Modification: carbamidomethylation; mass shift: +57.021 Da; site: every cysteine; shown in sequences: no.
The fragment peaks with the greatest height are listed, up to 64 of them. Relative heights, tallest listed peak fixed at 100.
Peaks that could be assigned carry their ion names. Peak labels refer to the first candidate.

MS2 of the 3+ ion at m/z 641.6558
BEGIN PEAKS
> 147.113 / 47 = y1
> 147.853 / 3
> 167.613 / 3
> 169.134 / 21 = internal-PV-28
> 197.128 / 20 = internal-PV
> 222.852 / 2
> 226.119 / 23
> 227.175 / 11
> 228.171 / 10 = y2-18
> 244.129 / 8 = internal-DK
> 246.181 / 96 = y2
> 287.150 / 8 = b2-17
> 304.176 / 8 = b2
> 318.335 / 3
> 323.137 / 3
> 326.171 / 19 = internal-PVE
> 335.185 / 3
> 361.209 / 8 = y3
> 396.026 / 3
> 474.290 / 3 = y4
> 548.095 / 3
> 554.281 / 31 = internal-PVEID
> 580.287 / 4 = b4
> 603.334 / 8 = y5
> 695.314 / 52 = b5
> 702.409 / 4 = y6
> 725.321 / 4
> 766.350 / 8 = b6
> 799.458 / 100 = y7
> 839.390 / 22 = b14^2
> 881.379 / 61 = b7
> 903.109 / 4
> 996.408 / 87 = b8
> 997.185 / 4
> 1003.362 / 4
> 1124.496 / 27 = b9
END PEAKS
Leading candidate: FRFEDADDKPVEIDVK (prob. 99%)
Modified residues: none
Formula: C86H131N21O29
Calculated monoisotopic mass: 1921.9422 Da
Mass error: +1.8 ppm
Intensity explained: 90%
Species: Nitrososphaera viennensis
Measured neutral mass: 1921.946 Da

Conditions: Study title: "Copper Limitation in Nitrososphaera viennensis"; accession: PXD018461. Sample: Nitrososphaera viennensis EN76. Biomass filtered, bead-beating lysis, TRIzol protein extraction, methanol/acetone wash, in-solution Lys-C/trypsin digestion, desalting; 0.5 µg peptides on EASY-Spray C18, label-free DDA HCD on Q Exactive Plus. Sample details: strain: EN76; material: cells; treatment: copper limitation (TETA chelator); time: 13 days; extract: TRIzol protein extract. Protein digestion was performed with trypsin. Instrument: Q Exactive Plus. Peaks come from MaxQuant's processed lists, in which most multiply charged fragments are given as 1+.